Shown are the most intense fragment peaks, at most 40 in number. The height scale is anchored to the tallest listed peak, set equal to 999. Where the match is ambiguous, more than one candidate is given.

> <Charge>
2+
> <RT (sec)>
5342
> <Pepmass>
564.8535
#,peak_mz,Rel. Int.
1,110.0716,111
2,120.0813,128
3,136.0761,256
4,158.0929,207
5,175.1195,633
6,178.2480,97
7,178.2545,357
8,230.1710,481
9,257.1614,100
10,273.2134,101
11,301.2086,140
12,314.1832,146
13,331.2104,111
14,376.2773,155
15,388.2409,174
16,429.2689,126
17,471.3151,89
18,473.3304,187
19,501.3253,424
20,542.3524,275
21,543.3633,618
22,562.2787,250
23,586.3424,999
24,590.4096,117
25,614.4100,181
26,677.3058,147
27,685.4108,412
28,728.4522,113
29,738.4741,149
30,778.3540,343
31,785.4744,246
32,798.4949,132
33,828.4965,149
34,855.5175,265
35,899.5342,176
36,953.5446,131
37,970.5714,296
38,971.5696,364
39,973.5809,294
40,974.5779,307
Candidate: [TMT6plex]-AGLDVLGVR - near certain, 99%
Modifications: a TMT 6/10/11-plex tag on the N-terminus; Formula: C47[13C]4H90N13[15N]O14; Cleavages seen: 7 of 8; Source protein: Capsule synthesis protein CapA domain-containing protein (Dhaf_0820, B8FWZ7); Residues: 172-180; Precursor neutral mass: 1127.692 Da
Annotation: 158.0929 y1-NH3, 175.1195 y1, 230.1710 intact tag, 257.1614 y2-NH3, 273.2134 a1, 301.2086 b1, 314.1832 y3-NH3, 331.2104 y3, 471.3151 b3, 543.3633 y5, 586.3424 b4, 685.4108 b5, 798.4949 b6, 828.4965 y8, 855.5175 b7

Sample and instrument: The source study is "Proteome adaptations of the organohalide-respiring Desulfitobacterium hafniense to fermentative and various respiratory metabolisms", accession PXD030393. The sample was obtained from Desulfitobacterium hafniense DCB-2. Sample details: strain: DCB-2; material: cells; extract: OFF-Gel peptide fraction; fraction: 04. The sample was digested using trypsin. Acquisition: HCD on Orbitrap Fusion Lumos.